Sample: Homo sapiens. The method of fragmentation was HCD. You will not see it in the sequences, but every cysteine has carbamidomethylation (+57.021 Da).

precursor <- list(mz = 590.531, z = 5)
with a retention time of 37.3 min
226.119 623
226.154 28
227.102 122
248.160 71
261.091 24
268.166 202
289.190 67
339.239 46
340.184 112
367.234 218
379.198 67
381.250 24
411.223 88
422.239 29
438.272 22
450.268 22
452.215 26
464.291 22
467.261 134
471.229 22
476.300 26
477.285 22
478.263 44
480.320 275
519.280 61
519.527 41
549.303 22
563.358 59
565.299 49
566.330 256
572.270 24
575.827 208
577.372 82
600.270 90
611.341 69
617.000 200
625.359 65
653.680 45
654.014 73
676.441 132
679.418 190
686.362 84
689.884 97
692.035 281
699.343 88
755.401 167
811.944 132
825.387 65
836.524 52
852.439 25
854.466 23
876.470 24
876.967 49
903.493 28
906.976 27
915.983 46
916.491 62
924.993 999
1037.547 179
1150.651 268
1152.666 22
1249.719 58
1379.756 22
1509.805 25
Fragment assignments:
* 248.160 = y2 +TK
* 411.223 = y3 +Y
* 611.341 = y5 +TV
* 854.466 = y7 +KD
* 1150.651 = y10 +PKA
* 575.827 = y10^2
* 1249.719 = y11 +V
* 625.359 = y11^2
* 689.884 = y12^2 +E
* 1509.805 = y13 +M
* 755.401 = y13^2
* 811.944 = y14^2 +I
* 876.470 = y15^2 +E
* 924.993 = y16^2 +P
* 617.000 = y16^3
* 1037.547 = y18^2 +PQ
* 692.035 = y18^3
* 467.261 = b5
* 566.330 = b6 +V
* 679.418 = b7 +L
* 915.983 = y16-18^2
* 916.491 = y16-17^2
* 549.303 = b6-17
* 226.119 = QP internal
* 226.154 = PK internal
* 227.102 = PE internal
* 261.091 = ME internal
* 268.166 = PAV internal
* 367.234 = PAVV internal
* 422.239 = PVPQ internal
* 452.215 = PQPE internal
* 471.229 = PEIM internal
* 480.320 = PAVVL internal
* 565.299 = PQPEI internal
* 577.372 = PAVVLP internal
* 600.270 = PEIME internal
* 699.343 = PEIMEV internal
* 876.967 = y15^2 13C
Peptide call: AQPAVVLPVPQPEIMEVPKAKDTVYTK - 99%
Modified residues: none
Formula: C135H222N32O39S
Theoretical neutral mass: 2947.6093 Da
Matched intensity: 82%
Backbone bonds with an ion: 15 of 26
Residues the ladder does not order: A1-V5, P8-V9, P10-Q11, P18-A20, K21-D22, T23-V24, T26-K27